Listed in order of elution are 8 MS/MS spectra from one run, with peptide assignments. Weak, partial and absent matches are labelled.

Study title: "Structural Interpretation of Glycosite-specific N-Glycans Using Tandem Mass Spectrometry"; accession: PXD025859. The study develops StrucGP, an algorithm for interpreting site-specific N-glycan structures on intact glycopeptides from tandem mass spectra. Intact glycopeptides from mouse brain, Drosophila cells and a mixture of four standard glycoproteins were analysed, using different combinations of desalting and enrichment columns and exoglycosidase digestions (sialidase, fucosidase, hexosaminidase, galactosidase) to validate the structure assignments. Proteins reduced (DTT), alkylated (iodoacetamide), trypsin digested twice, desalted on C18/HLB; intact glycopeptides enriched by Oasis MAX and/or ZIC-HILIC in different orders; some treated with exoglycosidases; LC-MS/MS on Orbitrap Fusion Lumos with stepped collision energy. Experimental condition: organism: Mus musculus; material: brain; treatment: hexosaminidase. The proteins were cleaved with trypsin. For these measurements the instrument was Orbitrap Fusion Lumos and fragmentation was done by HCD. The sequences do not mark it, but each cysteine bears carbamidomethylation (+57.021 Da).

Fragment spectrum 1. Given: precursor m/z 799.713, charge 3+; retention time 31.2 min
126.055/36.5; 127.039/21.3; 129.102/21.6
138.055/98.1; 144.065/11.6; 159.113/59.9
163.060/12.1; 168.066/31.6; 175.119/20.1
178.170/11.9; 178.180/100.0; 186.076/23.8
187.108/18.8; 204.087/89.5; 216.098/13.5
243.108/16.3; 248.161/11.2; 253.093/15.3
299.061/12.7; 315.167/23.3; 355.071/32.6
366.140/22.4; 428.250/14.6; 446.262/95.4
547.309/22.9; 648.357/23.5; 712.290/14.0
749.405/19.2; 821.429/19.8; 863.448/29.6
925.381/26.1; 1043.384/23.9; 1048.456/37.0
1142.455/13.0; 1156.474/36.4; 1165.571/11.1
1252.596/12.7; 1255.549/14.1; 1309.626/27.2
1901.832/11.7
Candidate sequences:
1) SVQTN(+0.98)SVQNQGSSSQNTTTPTTK via the M+1 peak | 65%
2) SVQTNSVQ(+0.98)NQGSSSQNTTTPTTK via the M+1 peak | 15%
Annotated peaks (best match): 248.161 is y2, 446.262 is y4, 547.309 is y5, 648.357 is y6, 749.405 is y7, 863.448 is y8, 1165.571 is y11, 1252.596 is y12, 1309.626 is y13, 187.108 is b2, 315.167 is b3, 129.102 is y1-H2O, 428.250 is y4-H2O, 159.113 is a2

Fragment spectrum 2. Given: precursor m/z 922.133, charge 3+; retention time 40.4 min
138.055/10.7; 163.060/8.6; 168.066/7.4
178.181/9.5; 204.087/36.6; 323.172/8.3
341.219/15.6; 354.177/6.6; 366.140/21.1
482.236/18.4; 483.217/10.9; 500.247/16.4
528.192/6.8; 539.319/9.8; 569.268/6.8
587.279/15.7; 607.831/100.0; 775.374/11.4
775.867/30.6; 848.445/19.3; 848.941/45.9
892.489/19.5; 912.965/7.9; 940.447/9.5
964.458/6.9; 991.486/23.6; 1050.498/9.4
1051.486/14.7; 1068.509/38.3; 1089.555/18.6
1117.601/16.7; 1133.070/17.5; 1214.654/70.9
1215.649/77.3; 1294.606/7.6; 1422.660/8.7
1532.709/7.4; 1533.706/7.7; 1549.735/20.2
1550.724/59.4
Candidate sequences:
1) GSGVAQSPQQQPQ(+0.98)QQPPQPQQPTPPK | 60%
2) GSGVAQSPQQQPQQ(+0.98)QPPQPQQPTPPK | 20%
3) GSGVAQSPQQQPQQQ(+0.98)PPQPQQPTPPK | 5%
The fragments leave the site open.
Annotated peaks (best match): 341.219 is y3, 539.319 is y5, 892.489 is y8, 1117.601 is y10, 1214.654 is y11, 607.831 is y11 2+, 848.941 is y15 2+, 912.965 is y16 2+, 1089.555 is y19 2+, 1133.070 is y20 2+, 500.247 is b6, 587.279 is b7, 940.447 is b10, 1068.509 is b11, 1294.606 is b13, 1422.660 is b14, 1550.724 is b15, 354.177 is b5-H2O, 482.236 is b6-H2O, 483.217 is b6-NH3, 569.268 is b7-H2O, 1050.498 is b11-H2O, 1051.486 is b11-NH3, 1532.709 is b15-H2O, 1533.706 is b15-NH3, 323.172 is internal-QPP, 1215.649 is y11 M+1

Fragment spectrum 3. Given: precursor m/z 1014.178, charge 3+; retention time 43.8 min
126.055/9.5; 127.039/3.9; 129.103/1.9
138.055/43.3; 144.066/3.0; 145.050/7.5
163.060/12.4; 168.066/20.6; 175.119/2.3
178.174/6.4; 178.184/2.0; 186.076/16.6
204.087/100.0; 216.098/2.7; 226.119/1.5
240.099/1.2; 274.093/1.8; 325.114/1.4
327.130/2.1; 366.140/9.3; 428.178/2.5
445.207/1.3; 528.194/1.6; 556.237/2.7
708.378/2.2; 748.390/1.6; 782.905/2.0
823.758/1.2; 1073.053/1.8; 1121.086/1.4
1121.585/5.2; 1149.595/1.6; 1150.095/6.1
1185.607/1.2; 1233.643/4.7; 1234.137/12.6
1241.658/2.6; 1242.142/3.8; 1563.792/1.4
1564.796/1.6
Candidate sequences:
1) QTSQQPAGPPAQQRPPPQGGPPQ(+0.98)PGPGPQR via the M+1 peak | 60%
2) QTSQQ(+0.98)PAGPPAQQRPPPQ(+0.98)GGPPQPGPGPQR | 15%
3) QTSQQ(+0.98)PAGPPAQQRPPPQGGPPQ(+0.98)PGPGPQR | 10%
Annotated peaks (best match): 175.119 is y1, 708.378 is y7, 1564.796 is y16, 782.905 is y16 2+, 1073.053 is y21 2+, 1121.585 is y22 2+, 1150.095 is y23 2+, 1185.607 is y24 2+, 1234.137 is y25 2+, 445.207 is b4, 428.178 is b4-NH3, 556.237 is b5-NH3

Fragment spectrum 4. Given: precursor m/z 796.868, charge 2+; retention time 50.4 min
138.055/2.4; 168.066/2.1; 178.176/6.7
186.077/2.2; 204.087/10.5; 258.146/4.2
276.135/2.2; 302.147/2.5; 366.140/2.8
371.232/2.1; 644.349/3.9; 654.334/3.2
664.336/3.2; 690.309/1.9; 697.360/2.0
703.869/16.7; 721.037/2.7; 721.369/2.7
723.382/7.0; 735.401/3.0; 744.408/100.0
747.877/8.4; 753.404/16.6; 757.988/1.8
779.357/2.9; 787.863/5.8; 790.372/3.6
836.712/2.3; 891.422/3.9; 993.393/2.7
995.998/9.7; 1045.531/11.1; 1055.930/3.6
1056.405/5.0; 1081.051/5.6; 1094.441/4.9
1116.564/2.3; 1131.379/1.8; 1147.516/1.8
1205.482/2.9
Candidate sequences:
1) TGVIQTSTEQSFS(+79.97)K | 50%
2) TGVIQTSTEQS(+79.97)FSK | 20%
3) TGVIQTS(+79.97)TEQSFSK | 5%
The fragments leave the site open.
Annotated peaks (best match): 993.393 is y8, 1094.441 is y9, 258.146 is b3, 371.232 is b4, 1045.531 is b10, 1205.482 is y10-NH3, 697.360 is y13-H3PO4 2+, 747.877 is precursor-H3PO4 2+, 787.863 is precursor-H2O 2+

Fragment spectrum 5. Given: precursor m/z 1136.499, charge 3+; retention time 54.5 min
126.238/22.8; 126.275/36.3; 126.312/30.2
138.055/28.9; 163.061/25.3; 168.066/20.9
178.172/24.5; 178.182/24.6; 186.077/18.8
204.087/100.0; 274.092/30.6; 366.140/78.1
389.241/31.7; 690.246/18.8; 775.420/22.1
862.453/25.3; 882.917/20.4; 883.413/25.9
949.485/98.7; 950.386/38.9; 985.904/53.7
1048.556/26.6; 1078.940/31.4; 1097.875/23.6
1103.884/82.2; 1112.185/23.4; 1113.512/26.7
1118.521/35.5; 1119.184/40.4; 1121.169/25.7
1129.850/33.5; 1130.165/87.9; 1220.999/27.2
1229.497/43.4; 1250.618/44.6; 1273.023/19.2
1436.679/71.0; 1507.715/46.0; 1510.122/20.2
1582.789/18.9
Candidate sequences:
1) GQ(+0.98)DNQDSSHQESSLQQEAGEDSVSSGETVELK via the M+1 peak | 70%
2) GQDNQDSSHQESSLQQ(+0.98)EAGEDSVSSGETVELK via the M+1 peak | 15%
Annotated peaks (best match): 389.241 is y3, 775.420 is y7, 862.453 is y8, 949.485 is y9, 1048.556 is y10, 1250.618 is y12, 1436.679 is y14, 1507.715 is y15, 882.917 is y17 2+, 950.386 is b17 2+, 985.904 is b18 2+, 1078.940 is b20 2+, 1229.497 is b23 2+, 1273.023 is b24 2+, 1220.999 is b23-NH3 2+, 1130.165 is precursor-H2O 3+, 883.413 is y17 2+ M+1

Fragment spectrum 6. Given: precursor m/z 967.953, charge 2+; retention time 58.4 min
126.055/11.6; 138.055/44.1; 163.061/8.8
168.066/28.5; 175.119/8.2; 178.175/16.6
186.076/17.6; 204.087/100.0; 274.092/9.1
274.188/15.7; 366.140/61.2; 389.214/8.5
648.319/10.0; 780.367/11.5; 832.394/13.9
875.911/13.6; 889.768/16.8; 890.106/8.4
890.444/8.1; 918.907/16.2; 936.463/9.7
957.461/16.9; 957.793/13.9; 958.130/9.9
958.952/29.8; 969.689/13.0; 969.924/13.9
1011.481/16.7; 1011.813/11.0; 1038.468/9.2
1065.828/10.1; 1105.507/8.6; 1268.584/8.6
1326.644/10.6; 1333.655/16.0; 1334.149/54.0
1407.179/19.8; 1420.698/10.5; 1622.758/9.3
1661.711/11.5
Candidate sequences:
1) SPQSN(+0.98)GTSGVEQ(+0.98)ICVDVR | 70%
Annotated peaks: 175.119 is y1, 274.188 is y2, 389.214 is y3, 648.319 is y5, 890.444 is y7, 1420.698 is y13, 1622.758 is y15, 875.911 is y16 2+, 1661.711 is b16, 958.952 is precursor-H2O 2+

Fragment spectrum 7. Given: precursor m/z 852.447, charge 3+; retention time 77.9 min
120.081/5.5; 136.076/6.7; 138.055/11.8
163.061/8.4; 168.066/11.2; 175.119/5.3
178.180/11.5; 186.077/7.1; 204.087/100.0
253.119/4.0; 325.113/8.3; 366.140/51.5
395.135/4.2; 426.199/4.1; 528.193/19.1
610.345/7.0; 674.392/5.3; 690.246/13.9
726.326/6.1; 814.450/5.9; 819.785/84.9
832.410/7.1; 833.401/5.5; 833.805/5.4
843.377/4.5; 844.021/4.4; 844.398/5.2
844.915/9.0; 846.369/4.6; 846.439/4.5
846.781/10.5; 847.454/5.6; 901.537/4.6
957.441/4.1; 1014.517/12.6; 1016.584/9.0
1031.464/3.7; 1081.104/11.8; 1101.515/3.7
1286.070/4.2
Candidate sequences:
1) S(+79.97)QVETEDLILKPGVVHVIDIDR | 90%
Annotated peaks: 175.119 is y1, 610.345 is y11 2+, 674.392 is y12 2+, 844.021 is y15 2+, 901.537 is y16 2+, 1016.584 is y18 2+, 1081.104 is y19 2+, 395.135 is b3, 426.199 is b4-H3PO4, 819.785 is precursor-H3PO4 3+, 846.439 is precursor-H2O 3+, 846.781 is precursor-NH3 3+

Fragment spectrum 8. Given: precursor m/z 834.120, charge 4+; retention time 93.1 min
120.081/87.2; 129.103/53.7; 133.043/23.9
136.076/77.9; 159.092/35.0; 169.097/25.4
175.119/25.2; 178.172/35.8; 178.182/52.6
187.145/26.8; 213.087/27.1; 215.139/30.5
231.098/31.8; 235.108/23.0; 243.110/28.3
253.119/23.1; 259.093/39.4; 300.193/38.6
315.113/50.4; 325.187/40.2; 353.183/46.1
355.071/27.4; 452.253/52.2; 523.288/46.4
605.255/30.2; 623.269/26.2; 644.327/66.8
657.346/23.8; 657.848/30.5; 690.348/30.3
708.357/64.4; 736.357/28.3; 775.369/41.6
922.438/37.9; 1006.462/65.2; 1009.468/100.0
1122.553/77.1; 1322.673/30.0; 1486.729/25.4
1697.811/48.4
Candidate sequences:
1) EELETCMVNQSPGCPDYSILSFMGAFHGR via the M+1 peak | 50%
2) EELETCM(+15.99)VNQAPGCPDYSILSFMGAFHGR via the M+1 peak | 20%
3) EELETCMVN(+0.98)QSPGCPDYSILSFMGAFHGR | 15%
Annotated peaks (best match): 175.119 is y1, 644.327 is y6, 775.369 is y7, 922.438 is y8, 1009.468 is y9, 1122.553 is y10, 1322.673 is y12, 1697.811 is y15, 1006.462 is y18 2+, 259.093 is b2, 231.098 is a2, 213.087 is internal-PD, 235.108 is internal-SF, 243.110 is internal-NQ, 315.113 is internal-PGC, 120.081 is imm(F), 133.043 is imm(C(cam)), 136.076 is imm(Y)